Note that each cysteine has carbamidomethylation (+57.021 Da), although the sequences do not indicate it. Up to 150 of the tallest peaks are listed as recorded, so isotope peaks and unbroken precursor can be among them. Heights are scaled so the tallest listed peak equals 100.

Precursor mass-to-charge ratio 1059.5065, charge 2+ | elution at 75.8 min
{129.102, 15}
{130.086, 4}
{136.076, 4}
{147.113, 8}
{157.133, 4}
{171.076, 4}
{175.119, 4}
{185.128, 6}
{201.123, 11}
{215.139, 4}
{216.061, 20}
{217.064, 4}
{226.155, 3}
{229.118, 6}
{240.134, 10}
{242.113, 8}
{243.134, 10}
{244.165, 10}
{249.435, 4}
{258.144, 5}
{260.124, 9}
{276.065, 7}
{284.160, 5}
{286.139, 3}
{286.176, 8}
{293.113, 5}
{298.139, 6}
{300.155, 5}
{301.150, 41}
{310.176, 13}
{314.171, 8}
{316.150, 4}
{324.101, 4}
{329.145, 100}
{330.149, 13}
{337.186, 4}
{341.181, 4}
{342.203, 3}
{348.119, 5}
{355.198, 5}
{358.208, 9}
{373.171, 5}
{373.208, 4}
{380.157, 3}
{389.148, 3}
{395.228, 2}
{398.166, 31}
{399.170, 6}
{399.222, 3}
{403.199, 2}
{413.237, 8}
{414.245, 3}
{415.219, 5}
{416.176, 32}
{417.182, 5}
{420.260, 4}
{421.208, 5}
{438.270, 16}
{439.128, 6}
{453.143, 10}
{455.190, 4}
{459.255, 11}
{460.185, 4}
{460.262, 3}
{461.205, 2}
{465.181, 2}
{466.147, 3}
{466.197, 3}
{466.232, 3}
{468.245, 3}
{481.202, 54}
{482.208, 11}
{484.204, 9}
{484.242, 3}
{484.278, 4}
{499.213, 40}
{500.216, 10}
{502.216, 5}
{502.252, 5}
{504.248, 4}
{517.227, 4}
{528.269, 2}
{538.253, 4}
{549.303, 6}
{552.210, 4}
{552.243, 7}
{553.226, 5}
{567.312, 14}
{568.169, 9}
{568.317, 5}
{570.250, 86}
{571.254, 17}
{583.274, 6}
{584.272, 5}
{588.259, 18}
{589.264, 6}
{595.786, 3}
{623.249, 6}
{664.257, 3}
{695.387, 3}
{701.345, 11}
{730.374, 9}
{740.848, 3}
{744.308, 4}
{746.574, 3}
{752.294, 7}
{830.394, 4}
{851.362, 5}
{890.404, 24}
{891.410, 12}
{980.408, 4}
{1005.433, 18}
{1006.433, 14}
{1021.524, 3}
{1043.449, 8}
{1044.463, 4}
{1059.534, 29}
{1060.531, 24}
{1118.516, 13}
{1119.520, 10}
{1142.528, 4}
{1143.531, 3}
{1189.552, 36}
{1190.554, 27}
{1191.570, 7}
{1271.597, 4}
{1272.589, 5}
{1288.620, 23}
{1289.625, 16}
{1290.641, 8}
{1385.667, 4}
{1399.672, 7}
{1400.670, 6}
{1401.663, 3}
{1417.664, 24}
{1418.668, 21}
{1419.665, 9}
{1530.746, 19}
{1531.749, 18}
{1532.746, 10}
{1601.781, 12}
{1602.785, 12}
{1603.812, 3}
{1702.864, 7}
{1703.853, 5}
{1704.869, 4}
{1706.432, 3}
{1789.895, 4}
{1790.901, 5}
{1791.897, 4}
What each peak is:
| m/z | ion |
|---|---|
| 147.11 | y1 |
| 310.18 | y2 |
| 438.27 | y3 |
| 567.31 | y4 |
| 730.37 | y5 |
| 890.40 | y6 |
| 1005.43 | y7 |
| 1118.52 | y8 |
| 1189.55 | y9 |
| 1288.62 | y10 |
| 1417.66 | y11 |
| 1530.75 | y12 |
| 1601.78 | y13 |
| 216.06 | b2 |
| 329.15 | b3 |
| 416.18 | b4 |
| 517.23 | b5 |
| 588.26 | b6 |
| 701.35 | b7 |
| 830.39 | b8 |
| 129.10 | y1-H2O |
| 130.09 | y1-NH3 |
| 420.26 | y3-H2O |
| 549.30 | y4-H2O |
| 1271.60 | y10-NH3 |
| 398.17 | b4-H2O |
| 499.21 | b5-H2O |
| 570.25 | b6-H2O |
| 301.15 | a3 |
| 157.13 | int(AL-CO) |
| 185.13 | int(AL) |
| 201.12 | int(LS) |
| 215.14 | int(LE-CO) |
| 229.12 | int(DL) |
| 240.13 | int(EK-H2O) |
| 242.11 | int(STA-H2O) |
| 243.13 | int(LE) |
| 258.14 | int(EK) |
| 260.12 | int(STA) |
| 276.07 | int(DC) |
| 286.18 | int(TAL) |
| 293.11 | int(YE) |
| 298.14 | int(DLS-H2O) |
| 300.16 | int(EVA) |
| 314.17 | int(ALE) |
| 316.15 | int(DLS) |
| 324.10 | int(CY) |
| 342.20 | int(LEV) |
| 373.21 | int(LSTA) |
| 389.15 | int(IDC) |
| 399.22 | int(VAID) |
| 403.20 | int(YEK-H2O) |
| 413.24 | int(ALEV) |
| 415.22 | int(TALE) |
| 421.21 | int(YEK) |
| 439.13 | int(DCY) |
| 453.14 | int(CYE) |
| 460.19 | int(AIDC) |
| 552.21 | int(IDCY) |
| 568.17 | int(DCYE) |
| 584.27 | int(YEKY) |
| 136.08 | imm. Y |
| 217.06 | b2 13C |
| 330.15 | b3 13C |
| 399.17 | b4-H2O 13C |
| 417.18 | b4 13C |
| 500.22 | b5-H2O 13C |
| 568.32 | y4 13C |
| 571.25 | b6-H2O 13C |
| 589.26 | b6 13C |
| 891.41 | y6 13C |
| 1006.43 | y7 13C |
| 1119.52 | y8 13C |
| 1190.55 | y9 13C |
| 1289.63 | y10 13C |
| 1418.67 | y11 13C |
| 1419.67 | y11 13C2 |
| 1531.75 | y12 13C |
| 1532.75 | y12 13C2 |
| 1602.79 | y13 13C |
Candidate: [+43.0058]-GDLSTALEVAIDCYEKYK (secure)
Modified residues: carbamylation on the N-terminus
Chemical formula: C92H144N22O33S
Matched intensity: 72%
Taxon: Homo sapiens
Stretches of unproven order: G1-D2

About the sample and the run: The sample was taken from Homo sapiens. Recorded for this sample: clinical group: histologically normal; time: fetal; material: heart; extract: basic reversed-phase peptide fractionation; method: basic reversed-phase fractionation, LTQ Orbitrap Elite; fraction: 07. Proteolysis was carried out with trypsin. Ion dissociation was performed by HCD.